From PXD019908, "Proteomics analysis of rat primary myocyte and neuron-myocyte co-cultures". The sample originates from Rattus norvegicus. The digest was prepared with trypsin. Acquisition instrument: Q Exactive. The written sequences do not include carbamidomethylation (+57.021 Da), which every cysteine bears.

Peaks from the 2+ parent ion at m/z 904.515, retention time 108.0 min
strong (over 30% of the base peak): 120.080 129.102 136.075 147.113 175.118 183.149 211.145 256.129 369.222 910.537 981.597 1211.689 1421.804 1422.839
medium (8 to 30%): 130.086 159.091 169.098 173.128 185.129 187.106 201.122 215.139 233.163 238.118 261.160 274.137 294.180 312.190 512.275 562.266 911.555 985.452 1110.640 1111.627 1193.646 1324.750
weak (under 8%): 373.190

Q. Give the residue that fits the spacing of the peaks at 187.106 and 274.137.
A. Subtraction gives 87.031, which matches the residue mass of serine (S) (87.032).

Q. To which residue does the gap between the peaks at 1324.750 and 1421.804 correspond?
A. Between the peaks lies a gap of 97.054, matching proline (P), for which the residue mass is 97.053.

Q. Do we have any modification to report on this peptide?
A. Negative.

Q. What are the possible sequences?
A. VSSLPLTEAPAFILPPR (confidence 99%)

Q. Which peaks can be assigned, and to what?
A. {"F immonium": 120.080, "b2-H2O": 169.098, "int. SL-CO": 173.128, "y1": 175.118, "int. LP-CO": 183.149, "b2": 187.106, "int. SL": 201.122, "int. LP": 211.145, "int. LT": 215.139, "int. FI-CO": 233.163, "b3-H2O": 256.129, "int. FI": 261.160, "b3": 274.137, "int. PLT-H2O": 294.180, "int. PLT": 312.190, "y3": 369.222, "y8": 910.537, "y10": 1110.640, "y11-H2O": 1193.646, "y12": 1324.750, "y13": 1421.804}

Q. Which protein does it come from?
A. Myosin light chain kinase, smooth muscle (Mylk, D3ZFU9), residues 33 to 49.